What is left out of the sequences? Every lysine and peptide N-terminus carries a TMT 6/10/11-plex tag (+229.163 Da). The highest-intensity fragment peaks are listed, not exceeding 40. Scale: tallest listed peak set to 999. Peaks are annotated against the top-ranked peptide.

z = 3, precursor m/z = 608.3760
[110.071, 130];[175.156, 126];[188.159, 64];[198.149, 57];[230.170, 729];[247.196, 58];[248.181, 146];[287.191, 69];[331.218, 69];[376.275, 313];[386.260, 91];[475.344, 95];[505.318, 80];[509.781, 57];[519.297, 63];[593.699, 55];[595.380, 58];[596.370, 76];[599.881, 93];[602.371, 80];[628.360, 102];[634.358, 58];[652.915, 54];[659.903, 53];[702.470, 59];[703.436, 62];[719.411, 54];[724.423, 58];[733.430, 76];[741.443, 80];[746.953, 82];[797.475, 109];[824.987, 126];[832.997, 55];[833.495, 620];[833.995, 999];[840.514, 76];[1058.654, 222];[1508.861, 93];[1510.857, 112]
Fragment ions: 376.275 y1; 505.318 y2; 634.358 y3; 596.370 y6 2+; 652.915 y7 2+; 703.436 y8 2+; 746.953 y9 2+; 331.218 b1; 519.297 b3; 719.411 b5; 595.380 b7 2+; 659.903 b8 2+; 724.423 b9 2+; 602.371 p-H2O 3+; 230.170 whole tag
Top hit: TSTISIKEEK
Assignment confidence: confident
Mods: only the fixed ones
Explained intensity: 33%
Taxon: Plasmodium falciparum
Neutral mass: 1822.106 Da
Peptide ends: one end was not made by the enzyme
Residues the ladder does not order: I6-K7

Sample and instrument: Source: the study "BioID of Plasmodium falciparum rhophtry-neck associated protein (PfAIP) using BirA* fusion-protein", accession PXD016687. In terms of species, the sample is from Plasmodium falciparum. Sample details: material: schizont-infected erythrocytes; genotype: PfAIP-2xFKBP-GFP with mCherry-FRB-BirA* ligase; extract: streptavidin enrichment of biotinylated proteins; method: TMT labelling, nanoLC-MS/MS Q Exactive Plus, positive DDA; mixed samples: rapalog-treated and untreated. The protein sample was treated with trypsin for digestion.